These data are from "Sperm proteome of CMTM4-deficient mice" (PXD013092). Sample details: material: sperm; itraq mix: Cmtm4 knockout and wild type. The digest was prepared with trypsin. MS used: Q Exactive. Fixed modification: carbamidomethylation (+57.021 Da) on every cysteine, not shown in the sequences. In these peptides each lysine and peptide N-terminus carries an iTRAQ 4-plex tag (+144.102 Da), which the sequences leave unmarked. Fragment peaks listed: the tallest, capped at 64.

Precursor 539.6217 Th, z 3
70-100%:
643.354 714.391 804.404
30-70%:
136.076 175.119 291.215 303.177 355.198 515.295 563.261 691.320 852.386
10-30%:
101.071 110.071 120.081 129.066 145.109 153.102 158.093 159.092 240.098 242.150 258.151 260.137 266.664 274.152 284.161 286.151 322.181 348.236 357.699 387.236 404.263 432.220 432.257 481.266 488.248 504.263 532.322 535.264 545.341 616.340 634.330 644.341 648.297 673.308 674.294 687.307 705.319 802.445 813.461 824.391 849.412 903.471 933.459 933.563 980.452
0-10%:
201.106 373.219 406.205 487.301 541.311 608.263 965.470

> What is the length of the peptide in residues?
12 residues long.

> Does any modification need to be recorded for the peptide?
No.

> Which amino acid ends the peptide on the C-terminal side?
Arginine, i.e. R.

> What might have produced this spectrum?
ELQQAVLQMEQR - 0.99

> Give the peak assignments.
  804.404 y6
  643.354 b4
  714.391 b5
  515.295 b3
  691.320 y5
  175.119 y1
  563.261 y4
  303.177 y2
  903.471 y7
  387.236 b2
  813.461 b6
  674.294 y5-NH3
  145.109 cleaved tag
  432.220 y3
  101.071 imm. Q
  242.150 internal LQ
  158.093 y1-NH3
  286.151 y2-NH3
  274.152 b1
  673.308 y5-H2O
  487.301 a3

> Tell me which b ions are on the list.
b1, b2, b3, b4, b5 and b6.

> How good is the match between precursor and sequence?
Calculation gives m/z 539.6231, hence an error of -2.5 ppm.